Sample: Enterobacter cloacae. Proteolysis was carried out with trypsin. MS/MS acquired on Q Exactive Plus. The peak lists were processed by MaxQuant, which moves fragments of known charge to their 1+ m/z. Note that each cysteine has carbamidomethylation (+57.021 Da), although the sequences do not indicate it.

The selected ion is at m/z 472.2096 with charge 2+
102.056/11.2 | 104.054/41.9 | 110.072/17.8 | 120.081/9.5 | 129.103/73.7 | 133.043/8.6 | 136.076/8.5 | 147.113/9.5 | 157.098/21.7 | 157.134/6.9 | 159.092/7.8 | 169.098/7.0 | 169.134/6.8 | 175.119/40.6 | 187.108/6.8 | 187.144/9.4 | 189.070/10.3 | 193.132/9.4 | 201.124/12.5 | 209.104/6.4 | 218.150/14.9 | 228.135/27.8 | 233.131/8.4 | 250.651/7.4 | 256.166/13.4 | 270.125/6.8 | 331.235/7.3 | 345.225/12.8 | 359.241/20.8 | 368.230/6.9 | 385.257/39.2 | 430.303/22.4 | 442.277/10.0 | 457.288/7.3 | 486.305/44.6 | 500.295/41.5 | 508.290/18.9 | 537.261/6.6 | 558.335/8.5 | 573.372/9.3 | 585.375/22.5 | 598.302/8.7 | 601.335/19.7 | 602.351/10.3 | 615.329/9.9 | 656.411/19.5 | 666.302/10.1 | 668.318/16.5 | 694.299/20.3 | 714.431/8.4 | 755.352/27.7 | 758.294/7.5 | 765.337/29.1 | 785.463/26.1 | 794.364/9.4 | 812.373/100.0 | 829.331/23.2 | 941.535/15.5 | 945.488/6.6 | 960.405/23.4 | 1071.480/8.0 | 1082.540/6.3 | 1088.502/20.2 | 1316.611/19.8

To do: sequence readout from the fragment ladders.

A precursor at m/z 472.2096 with charge 2+ means a neutral mass of 942.405 Da.

The y series is read from the C-terminus and starts from water plus a proton (19.018):
y1 175.119: +156.101 = R
y3 345.225: +170.106 = a gap that fits A + V, or G + L/I (order open)
y4 508.290: +163.065 = Y
y5 668.318: +160.028 = C(+57.02)
y6 755.352: +87.034 = S
y7 812.373: +57.021 = G
From: last y ion; to: whole peptide (MH+); difference: 131.04 = M

Combined: MGSCY(170.106 Da)R. These steps give only the mass of each gap.

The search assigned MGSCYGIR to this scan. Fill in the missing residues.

170.106 = GI (calculated 170.106)
Its calculated mass is 942.405 Da, and the precursor gives 942.405.

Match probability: 99%
Labelled peaks: y7 (812.37), Imm-M (104.05), y1 (175.12), y6 (755.35), y4 (508.29), y5 (668.32), y3 (345.23), b2 (189.07), y7-18 (794.36), Imm-C(cam) (133.04), Imm-Y (136.08)